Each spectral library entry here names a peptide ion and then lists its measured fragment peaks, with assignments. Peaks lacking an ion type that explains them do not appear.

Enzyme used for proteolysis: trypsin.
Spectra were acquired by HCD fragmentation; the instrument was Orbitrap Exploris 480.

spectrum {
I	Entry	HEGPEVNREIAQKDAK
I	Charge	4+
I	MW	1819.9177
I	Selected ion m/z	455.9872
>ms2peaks
101.071, 26.4 [imm. Q]
102.055, 40.3 [imm. E]
110.071, 95.7 [imm. H]
129.103, 96.7 [y1-H2O+]
130.087, 15.9 [y1-NH3+]
147.113, 34.7 [y1+]
155.081, 8.1 [GP internal]
200.140, 9.9 [y2-H2O+]
218.150, 94.3 [y2+]
239.114, 12.8 [a2+]
249.099, 8.5 [b2-H2O+]
267.109, 49.0 [b2+]
324.130, 26.8 [b3+]
333.179, 24.1 [y3+]
387.231, 8.7 [y7++]
451.485, 11.0 [prec-H2O++++]
451.732, 51.5 [prec-NH3++++]
451.985, 46.8 [prec-NH3++++ iso1]
461.271, 22.1 [y4+]
518.951, 8.7 [y14+++]
519.282, 9.1 [y14+++ iso1]
524.744, 67.4 [b9++]
535.267, 100.0 [b14+++]
550.221, 29.6 [b5+]
572.303, 11.7 [y5-NH3+]
578.313, 12.0 [y10-NH3++]
581.289, 40.5 [b10++]
586.823, 24.2 [y10++]
589.336, 10.8 [y5+]
616.807, 38.8 [b11++]
627.845, 11.8 [y11-NH3++]
636.361, 21.6 [y11++]
660.369, 15.7 [y6+]
680.836, 21.2 [b12++]
700.881, 8.7 [y12++]
}
Probability: 99%

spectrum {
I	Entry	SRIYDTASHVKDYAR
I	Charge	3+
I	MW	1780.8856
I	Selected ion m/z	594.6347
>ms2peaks
110.071, 99.9 [imm. H]
136.076, 7.7 [imm. Y]
175.119, 31.1 [y1+]
227.114, 11.3 [b2-NH3+]
376.210, 7.0 [y6++]
409.220, 34.0 [y3+]
444.738, 30.2 [y7++]
488.255, 17.2 [y8++]
507.244, 27.1 [b9-H2O++]
516.249, 57.5 [b9++]
565.287, 4.8 [y10-H2O++]
565.784, 25.9 [b10++]
574.296, 42.3 [y10++]
588.634, 42.8 [prec-H2O+++]
629.826, 7.1 [b11++]
635.316, 45.9 [b5+]
652.342, 100.0 [y5+]
678.339, 7.1 [b12-H2O++]
687.344, 20.8 [b12++]
713.342, 10.5 [y12++]
736.367, 9.2 [b6+]
751.411, 60.4 [y6+]
769.885, 14.1 [y13++]
779.401, 5.9 [a7+]
804.394, 6.8 [b14++]
807.400, 20.7 [b7+]
866.438, 7.5 [a8+]
876.421, 19.8 [b8-H2O+]
888.469, 10.1 [y7+]
894.433, 65.5 [b8+]
975.500, 7.1 [y8+]
1031.492, 12.2 [b9+]
}
Probability: 99%

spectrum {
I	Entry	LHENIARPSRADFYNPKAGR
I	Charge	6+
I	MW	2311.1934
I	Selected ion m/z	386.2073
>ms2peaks
102.055, 13.5 [imm. E]
110.071, 36.8 [imm. H]
120.081, 40.7 [imm. F]
136.076, 63.9 [imm. Y]
175.119, 23.9 [y1+]
232.141, 12.5 [y2+]
251.151, 49.8 [b2+]
264.667, 48.6 [y5++]
303.178, 100.0 [y3+]
380.192, 25.3 [b3+]
431.273, 20.0 [y4+]
476.758, 12.0 [y8++]
493.589, 12.3 [y13+++]
493.924, 14.5 [y13+++ iso1]
494.235, 30.4 [b4+]
528.329, 18.6 [y5+]
}
Probability: 99%

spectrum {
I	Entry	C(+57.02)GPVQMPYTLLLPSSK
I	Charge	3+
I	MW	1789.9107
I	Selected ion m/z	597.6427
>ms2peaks
101.071, 14.7 [imm. Q]
104.053, 42.3 [imm. M]
129.102, 31.9 [y1-H2O+]
136.075, 32.9 [imm. Y]
147.113, 9.2 [y1+]
325.187, 20.8 [PVQ internal]
344.160, 19.7 [PYT-H2O internal]
362.169, 9.8 [PYT internal]
386.183, 15.2 [a4+]
414.178, 17.9 [b4+]
418.229, 100.0 [y4+]
525.209, 9.7 [b5-NH3+]
531.312, 37.2 [y5+]
542.236, 37.2 [b5+]
550.821, 9.4 [y10-H2O++]
644.398, 47.7 [y6+]
656.245, 13.2 [b6-NH3+]
673.277, 60.8 [b6+]
757.482, 26.7 [y7+]
858.530, 40.7 [y8+]
1021.594, 12.1 [y9+]
1118.645, 15.7 [y10+]
}
Probability: 99%